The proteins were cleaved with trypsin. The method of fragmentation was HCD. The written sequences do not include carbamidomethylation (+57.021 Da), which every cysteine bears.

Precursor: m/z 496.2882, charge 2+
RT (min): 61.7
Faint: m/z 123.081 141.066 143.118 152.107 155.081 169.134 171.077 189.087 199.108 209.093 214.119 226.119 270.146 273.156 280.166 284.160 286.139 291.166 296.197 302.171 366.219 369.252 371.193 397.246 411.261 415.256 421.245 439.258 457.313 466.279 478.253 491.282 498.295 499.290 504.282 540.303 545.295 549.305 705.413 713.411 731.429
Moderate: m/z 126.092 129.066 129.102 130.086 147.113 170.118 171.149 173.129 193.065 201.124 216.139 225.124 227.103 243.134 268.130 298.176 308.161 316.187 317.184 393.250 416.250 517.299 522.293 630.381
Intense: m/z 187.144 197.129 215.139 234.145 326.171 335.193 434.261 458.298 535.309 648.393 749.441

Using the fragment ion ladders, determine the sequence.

Given a precursor m/z of 496.2882 and a charge of 2+, the neutral mass equals 990.562 Da.

y-ion ladder, read starting at the C-terminus, from H2O plus a proton (19.018):
y1 147.113: +128.095 = K
y2 234.145: +87.032 = S
y3 335.193: +101.048 = T
y4 434.261: +99.068 = V
y5 535.309: +101.048 = T
y6 648.393: +113.084 = L/I
y7 749.441: +101.048 = T
MH+ exceeds the last y ion by 242.13, corresponding to maybe E + L/I, or K + N; order not shown

These singly charged ions give only part of the sequence: (242.13 Da)TLTVTSK. Any L could be I.

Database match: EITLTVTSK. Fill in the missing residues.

EI accounts for the 242.13 gap (calc. 242.127).
Its calculated mass is 990.560 Da, and the precursor gives 990.562.

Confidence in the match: 0.99
Fragment ions: y1 (147.11); y2 (234.15); y3 (335.19); y4 (434.26); y5 (535.31); y6 (648.39); y7 (749.44); b2 (243.13); y1-H2O (129.10); y1-NH3 (130.09); y3-H2O (317.18); y4-H2O (416.25); y5-H2O (517.30); y6-H2O (630.38); y7-H2O (731.43); y7-H2O++ (366.22); b2-H2O (225.12); b3-H2O (326.17); b4-H2O (439.26); b5-H2O (540.30); a2 (215.14); a3 (316.19); internal TS-H2O (171.08); internal TV-CO (173.13); internal TS (189.09); internal TV (201.12); internal TVT-H2O (284.16); internal TVT (302.17); internal TLTV (415.26)